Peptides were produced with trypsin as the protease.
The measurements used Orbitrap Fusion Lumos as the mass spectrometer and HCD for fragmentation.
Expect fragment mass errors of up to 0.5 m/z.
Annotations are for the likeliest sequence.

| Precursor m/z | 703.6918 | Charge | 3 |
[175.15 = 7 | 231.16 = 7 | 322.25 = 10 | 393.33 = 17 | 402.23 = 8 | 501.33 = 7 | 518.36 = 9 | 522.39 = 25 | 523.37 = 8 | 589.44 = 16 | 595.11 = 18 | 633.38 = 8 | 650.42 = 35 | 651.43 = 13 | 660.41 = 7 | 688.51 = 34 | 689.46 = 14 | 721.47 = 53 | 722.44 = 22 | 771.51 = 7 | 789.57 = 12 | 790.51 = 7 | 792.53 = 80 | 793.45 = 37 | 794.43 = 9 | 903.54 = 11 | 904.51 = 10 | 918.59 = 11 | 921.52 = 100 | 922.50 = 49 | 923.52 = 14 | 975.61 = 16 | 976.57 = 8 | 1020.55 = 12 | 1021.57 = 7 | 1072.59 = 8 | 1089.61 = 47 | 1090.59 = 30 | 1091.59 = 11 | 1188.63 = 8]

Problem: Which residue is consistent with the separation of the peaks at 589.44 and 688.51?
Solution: The spacing of 99.07 matches valine (V), whose residue mass is 99.07.

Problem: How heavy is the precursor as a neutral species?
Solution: That works out to 2108.054 Da: (m/z − 1.00728) × 3.

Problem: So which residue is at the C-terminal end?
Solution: R, arginine.

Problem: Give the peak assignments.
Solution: 175.15 [y1 +R], 322.25 [y2 +F], 393.33 [y3 +A], 522.39 [y4 +E], 650.42 [y5 +Q], 721.47 [y6 +A], 792.53 [y7 +A], 921.52 [y8 +E], 1020.55 [y9 +V], 518.36 [b4], 589.44 [b5 +A], 688.51 [b6 +V], 789.57 [b7 +T], 918.59 [b8 +E], 975.61 [b9 +G], 1089.61 [b10 +N], 1188.63 [b11 +V], 595.11 [b11 2+], 633.38 [y5-NH3], 903.54 [y8-H2O], 501.33 [b4-NH3], 771.51 [b7-H2O], 1072.59 [b10-NH3], 523.37 [y4 isotope], 651.43 [y5 isotope], 689.46 [b6 isotope], 722.44 [y6 isotope], 790.51 [b7 isotope], 793.45 [y7 isotope], 922.50 [y8 isotope], 976.57 [b9 isotope], 1021.57 [y9 isotope], 1090.59 [b10 isotope]

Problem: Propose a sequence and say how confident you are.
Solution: KFELAVTEGNVEAAQEAFR (prob. 0.99)

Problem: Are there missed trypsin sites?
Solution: n = 1; after K1.

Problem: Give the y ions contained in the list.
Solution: y1, y2, y3, y4, y5, y6, y7, y8 and y9.